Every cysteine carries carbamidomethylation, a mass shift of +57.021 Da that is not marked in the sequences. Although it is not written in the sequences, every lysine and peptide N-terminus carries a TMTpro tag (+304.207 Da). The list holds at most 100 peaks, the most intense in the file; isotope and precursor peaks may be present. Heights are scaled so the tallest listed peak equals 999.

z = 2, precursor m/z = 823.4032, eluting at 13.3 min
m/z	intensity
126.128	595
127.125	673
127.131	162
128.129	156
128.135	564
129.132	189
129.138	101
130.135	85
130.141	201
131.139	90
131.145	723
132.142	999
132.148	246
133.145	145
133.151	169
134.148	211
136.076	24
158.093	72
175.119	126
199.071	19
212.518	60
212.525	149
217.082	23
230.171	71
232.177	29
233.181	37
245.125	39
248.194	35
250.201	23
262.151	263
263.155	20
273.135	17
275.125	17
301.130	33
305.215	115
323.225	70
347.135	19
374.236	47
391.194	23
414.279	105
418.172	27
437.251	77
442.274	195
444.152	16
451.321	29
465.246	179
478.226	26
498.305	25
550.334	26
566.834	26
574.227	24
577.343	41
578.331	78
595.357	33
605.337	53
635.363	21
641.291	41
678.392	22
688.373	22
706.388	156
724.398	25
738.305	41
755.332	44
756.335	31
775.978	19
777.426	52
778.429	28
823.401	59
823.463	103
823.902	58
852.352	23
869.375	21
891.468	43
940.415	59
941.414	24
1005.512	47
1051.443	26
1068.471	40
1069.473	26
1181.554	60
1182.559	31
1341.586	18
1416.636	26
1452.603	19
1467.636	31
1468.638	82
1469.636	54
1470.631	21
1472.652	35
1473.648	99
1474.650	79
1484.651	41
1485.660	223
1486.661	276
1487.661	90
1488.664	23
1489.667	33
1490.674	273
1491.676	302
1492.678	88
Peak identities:
y1	175.119
y2	262.151
y3	391.194
y4	478.226
y5	641.291
y6	755.332
y7	869.375
y8	940.415
y9	1068.471
y10	1181.554
b1	465.246
b2	578.331
b3	706.388
b4	777.426
b5	891.468
b6	1005.512
y1-NH3	158.093
y2-NH3	245.125
y6-NH3	738.305
y7-NH3	852.352
y9-NH3	1051.443
b3-H2O	688.373
a1	437.251
a2	550.334
a3	678.392
precursor^2	823.401
imm. Y	136.076
tag ion	305.215
tag reporter	126.128
tag reporter	127.125
tag reporter	127.131
tag reporter	128.129
tag reporter	128.135
tag reporter	129.132
tag reporter	129.138
tag reporter	130.135
tag reporter	130.141
tag reporter	131.139
tag reporter	131.145
tag reporter	132.142
tag reporter	132.148
tag reporter	133.145
tag reporter	133.151
tag reporter	134.148
y2 13C	263.155
y6 13C	756.335
b4 13C	778.429
precursor^2 13C	823.902
y8 13C	941.414
y9 13C	1069.473
y10 13C	1182.559
First choice: CLQANNYSESR (very strong, 99%)
Molecular formula: C61[13C]7H109N19[15N]2O24S | Monoisotopic mass: 1644.7851 Da | Mass error: +4.1 ppm | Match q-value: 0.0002 | From protein: Cx9C motif-containing protein 4 (Cmc4, A6KNC3) | Position in protein: 17-27 | Organism: Rattus norvegicus | Observed mass: 1644.792 Da | Order taken from the database: none

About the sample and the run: The sample under study is from Rattus norvegicus. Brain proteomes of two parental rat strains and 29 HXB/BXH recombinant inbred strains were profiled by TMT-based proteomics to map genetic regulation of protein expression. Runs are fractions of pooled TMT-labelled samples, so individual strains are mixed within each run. The proteins had been digested by trypsin. Acquired on Orbitrap Fusion with HCD.